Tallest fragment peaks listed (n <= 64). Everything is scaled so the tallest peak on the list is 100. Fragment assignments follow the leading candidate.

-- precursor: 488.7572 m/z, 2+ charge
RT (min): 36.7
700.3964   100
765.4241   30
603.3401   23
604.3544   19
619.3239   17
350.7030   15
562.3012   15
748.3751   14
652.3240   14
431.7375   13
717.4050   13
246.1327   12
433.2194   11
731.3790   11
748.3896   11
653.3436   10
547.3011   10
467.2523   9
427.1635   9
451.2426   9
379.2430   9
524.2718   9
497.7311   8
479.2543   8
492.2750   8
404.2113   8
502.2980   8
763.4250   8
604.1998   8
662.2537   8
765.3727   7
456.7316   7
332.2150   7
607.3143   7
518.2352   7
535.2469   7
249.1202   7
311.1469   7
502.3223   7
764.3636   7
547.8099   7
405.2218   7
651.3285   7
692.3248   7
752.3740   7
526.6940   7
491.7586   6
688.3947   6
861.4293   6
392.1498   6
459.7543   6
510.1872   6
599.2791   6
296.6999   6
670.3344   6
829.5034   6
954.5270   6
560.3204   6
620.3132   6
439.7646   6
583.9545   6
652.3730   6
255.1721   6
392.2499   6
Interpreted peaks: 502.2980 [y4] | 603.3401 [y5] | 700.3964 [y6] | 350.7030 [y6(2+)] | 249.1202 [a2]
Call: FEPTVDLR
ID confidence: 0.90
Modifications: none
Elemental formula: C44H69N11O14
Calculated mass: 975.5025 Da
Error: -2.8 ppm
Intensity explained: 23%
Cleavages seen: 3 of 7
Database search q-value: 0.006
Protein's organism: Phocaeicola dorei
Precursor neutral mass: 975.500 Da
Stretches of unproven order: F1-E2, V5-R8

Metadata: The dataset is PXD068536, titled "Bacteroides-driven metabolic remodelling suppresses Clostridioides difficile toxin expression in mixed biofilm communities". The sample derives from Phocaeicola dorei CL02T00C15. Sample conditions: strain: CL02T00C15; medium: SAB+ broth. The peptides result from digestion with trypsin. Measurements were performed with timsTOF Pro as the instrument.